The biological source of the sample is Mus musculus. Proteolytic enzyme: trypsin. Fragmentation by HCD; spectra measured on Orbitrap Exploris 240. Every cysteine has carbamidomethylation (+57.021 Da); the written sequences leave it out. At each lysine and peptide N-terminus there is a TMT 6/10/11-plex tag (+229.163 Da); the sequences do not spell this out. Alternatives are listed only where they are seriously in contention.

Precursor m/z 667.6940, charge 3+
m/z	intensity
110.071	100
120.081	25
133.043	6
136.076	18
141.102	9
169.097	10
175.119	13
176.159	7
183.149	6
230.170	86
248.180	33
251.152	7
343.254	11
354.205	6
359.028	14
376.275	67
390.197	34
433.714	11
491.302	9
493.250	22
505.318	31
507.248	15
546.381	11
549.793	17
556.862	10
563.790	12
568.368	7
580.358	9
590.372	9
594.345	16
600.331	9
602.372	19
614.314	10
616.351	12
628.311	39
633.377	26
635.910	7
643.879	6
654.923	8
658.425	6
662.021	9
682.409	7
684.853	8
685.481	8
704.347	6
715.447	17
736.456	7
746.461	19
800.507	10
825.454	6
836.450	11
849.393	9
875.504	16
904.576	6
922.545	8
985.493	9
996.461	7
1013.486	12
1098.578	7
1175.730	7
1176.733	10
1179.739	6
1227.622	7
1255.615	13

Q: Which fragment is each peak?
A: 376.275 y1 +K, 505.318 y2 +E, 633.377 y3 +Q, 746.461 y4 +L, 875.504 y5 +E, 251.152 b2++ +DR, 390.197 b4++ +YD, 433.714 b5++ +S, 1013.486 b6 +F, 507.248 b6++, 563.790 b7++ +I, 1255.615 b8 +E, 628.311 b8++, 684.853 b9++ +L, 616.351 y3-NH3, 849.393 b5-NH3, 996.461 b6-NH3, 985.493 a6, 1227.622 a8, 662.021 prec-NH3+++, 120.081 F immonium, 136.076 Y immonium, 230.170 whole tag

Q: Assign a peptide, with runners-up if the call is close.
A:
1. DRYDSFIELQEK - confident

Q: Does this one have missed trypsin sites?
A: 1 (after R2).

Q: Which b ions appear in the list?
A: b2, b4, b5, b6, b7, b8 and b9.

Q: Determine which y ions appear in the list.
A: y1, y2, y3, y4 and y5.

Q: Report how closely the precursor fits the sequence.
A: Calculation gives m/z 667.6946, hence an error of -0.9 ppm.